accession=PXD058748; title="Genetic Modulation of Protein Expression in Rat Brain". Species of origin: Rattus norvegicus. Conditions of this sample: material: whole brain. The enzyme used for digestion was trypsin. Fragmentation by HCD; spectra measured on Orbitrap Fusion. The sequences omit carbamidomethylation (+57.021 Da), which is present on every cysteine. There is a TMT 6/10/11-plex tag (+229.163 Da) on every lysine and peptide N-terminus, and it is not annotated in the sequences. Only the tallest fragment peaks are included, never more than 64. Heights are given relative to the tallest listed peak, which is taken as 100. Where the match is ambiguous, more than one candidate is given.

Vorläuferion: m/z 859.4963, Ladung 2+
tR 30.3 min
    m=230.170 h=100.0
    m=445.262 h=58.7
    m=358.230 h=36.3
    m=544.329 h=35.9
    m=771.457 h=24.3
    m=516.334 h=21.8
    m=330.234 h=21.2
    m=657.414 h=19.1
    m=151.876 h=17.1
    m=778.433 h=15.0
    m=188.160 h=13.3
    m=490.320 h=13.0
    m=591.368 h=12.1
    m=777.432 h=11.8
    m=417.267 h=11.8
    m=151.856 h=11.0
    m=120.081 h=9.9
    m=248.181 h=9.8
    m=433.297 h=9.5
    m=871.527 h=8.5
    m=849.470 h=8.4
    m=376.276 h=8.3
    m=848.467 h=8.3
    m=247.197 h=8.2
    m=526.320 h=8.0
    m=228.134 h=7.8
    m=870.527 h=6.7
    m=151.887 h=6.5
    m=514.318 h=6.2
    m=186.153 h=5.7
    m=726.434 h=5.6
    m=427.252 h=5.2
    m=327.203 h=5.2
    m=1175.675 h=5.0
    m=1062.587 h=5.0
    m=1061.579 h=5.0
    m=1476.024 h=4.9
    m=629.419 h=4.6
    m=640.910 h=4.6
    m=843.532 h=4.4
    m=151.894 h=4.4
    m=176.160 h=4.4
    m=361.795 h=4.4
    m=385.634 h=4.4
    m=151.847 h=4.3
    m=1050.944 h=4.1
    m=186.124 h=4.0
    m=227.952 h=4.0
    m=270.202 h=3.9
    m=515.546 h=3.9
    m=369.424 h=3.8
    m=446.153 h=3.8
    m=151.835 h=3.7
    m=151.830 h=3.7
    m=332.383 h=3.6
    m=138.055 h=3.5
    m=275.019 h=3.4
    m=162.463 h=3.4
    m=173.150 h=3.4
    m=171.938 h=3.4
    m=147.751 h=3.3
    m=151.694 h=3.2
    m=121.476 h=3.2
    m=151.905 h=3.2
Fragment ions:
376.276	y1 +K
433.297	y2 +G
490.320	y3 +G
591.368	y4 +T
777.432	y6 +GE
848.467	y7 +A
1061.579	y9 +NV
358.230	b1 +Q
445.262	b2 +S
544.329	b3 +V
657.414	b4 +L
771.457	b5 +N
870.527	b6 +V
427.252	b2-H2O
526.320	b3-H2O
330.234	a1
417.267	a2
516.334	a3
629.419	a4
228.134	internal LN
327.203	internal VLN
230.170	intact tag
849.470	y7 isotope
1062.587	y9 isotope
Assignment: QSVLNVAGETGGK [confident]
PTMs: only the fixed ones
Calculated monoisotopic mass: 1716.9776 Da
Bonds covered: 11 of 12
Residues the ladder does not order: G8-E9